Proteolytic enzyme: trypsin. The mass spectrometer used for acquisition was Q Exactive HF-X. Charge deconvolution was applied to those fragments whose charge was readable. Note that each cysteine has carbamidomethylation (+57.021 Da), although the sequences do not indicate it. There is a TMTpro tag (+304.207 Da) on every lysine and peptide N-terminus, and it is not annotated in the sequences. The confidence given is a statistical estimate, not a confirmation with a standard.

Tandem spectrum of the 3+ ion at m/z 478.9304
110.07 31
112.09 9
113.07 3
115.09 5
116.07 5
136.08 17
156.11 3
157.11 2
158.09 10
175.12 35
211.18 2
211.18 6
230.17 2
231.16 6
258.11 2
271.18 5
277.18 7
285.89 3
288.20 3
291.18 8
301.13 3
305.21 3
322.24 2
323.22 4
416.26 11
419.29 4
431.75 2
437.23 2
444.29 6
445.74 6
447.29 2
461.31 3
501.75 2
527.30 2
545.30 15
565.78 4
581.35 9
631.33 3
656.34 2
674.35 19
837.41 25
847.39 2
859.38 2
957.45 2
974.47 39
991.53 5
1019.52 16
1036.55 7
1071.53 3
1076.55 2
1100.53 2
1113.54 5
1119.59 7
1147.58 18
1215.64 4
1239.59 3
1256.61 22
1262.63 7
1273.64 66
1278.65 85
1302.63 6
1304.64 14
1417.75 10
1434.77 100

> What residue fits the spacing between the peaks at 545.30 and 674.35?
Peak-to-peak difference 129.05; matches glutamate (E), residue mass 129.04.

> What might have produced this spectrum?
RHYEEQLR
Certainty: confident
Alternatives: none

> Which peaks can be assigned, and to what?
110.07,Imm-H
112.09,Imm-R-NH3
136.08,Imm-Y
157.11,y(1)-H2O
158.09,y(1)-NH3
175.12,y(1)
231.16,b(1)^2
258.11,int EQ
271.18,y(2)-NH3
288.20,y(2)
291.18,b(2)-NH3^2
301.13,int HY
305.21,cleaved tag
416.26,y(3)
437.23,b(4)-NH3^2
445.74,b(4)^2
461.31,b(1)
501.75,b(5)-NH3^2
527.30,y(4)-H2O
545.30,y(4)
565.78,b(6)-NH3^2
581.35,b(2)-NH3
656.34,y(5)-H2O
674.35,y(5)
837.41,y(6)
957.45,y(7)-NH3
974.47,y(7)
991.53,a(5)
1019.52,b(5)
1119.59,a(6)
1147.58,b(6)
1434.77,precursor